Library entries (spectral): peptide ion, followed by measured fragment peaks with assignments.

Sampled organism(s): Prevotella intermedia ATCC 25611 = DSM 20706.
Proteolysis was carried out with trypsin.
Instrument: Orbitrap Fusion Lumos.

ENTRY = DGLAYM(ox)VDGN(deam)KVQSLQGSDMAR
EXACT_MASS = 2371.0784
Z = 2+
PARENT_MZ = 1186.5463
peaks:
136.0757;138 <Y immonium>
175.1191;246 <y1>
178.2461;160
230.0811;71
258.1454;97 <a3>
262.0897;61
283.1412;61
286.1404;719 <b3>
303.1706;83
311.1067;170 <YM(ox) internal>
357.1773;467 <b4>
362.1378;93 <M(ox)VD internal>
369.4296;65
377.1970;552 <y3>
404.1812;102
470.6857;67
492.2228;93 <y4>
520.2419;202 <b5>
530.2599;62
575.2877;82
579.2552;97 <y5>
603.2800;193 <b6-CH4SO>
636.2778;571 <y6>
639.2818;78 <a6>
649.2678;62 <b6-H2O>
660.3400;75 <y12++>
667.2753;189 <b6>
726.6935;65
746.3667;82 <y14++>
746.8663;90 <y14++ iso1>
747.3103;76 <y7-NH3>
764.3360;432 <y7>
817.3681;87 <b8-CH4SO>
853.4091;99 <y16++>
853.9129;116 <y16++ iso1>
877.4203;199 <y8>
895.4354;77
964.4521;671 <y9>
976.4603;273 <y18-CH4SO++>
1008.4653;147 <y18++>
1011.9836;222
1044.4811;103
1075.4924;199 <y10-NH3>
1076.4812;75
1092.5111;564 <y10>
1097.5396;131
1129.5316;101
1145.5427;140
1154.5483;1000 <precursor-CH4SO++>
1157.2007;71
1178.0416;230 <precursor-NH3++>
1191.5768;505 <y11>
1198.5802;68
1216.6025;66
1280.5887;77 <b12>
1319.6729;402 <y12>
1434.7008;199 <y13>
1491.7227;883 <y14>
1588.7338;77 <y15-H2O>
1589.7511;90
1606.7471;756 <y15>
1705.8165;448 <y16>
1771.8025;89
1788.8524;203 <y17-CH4SO>
Conf.: 0.99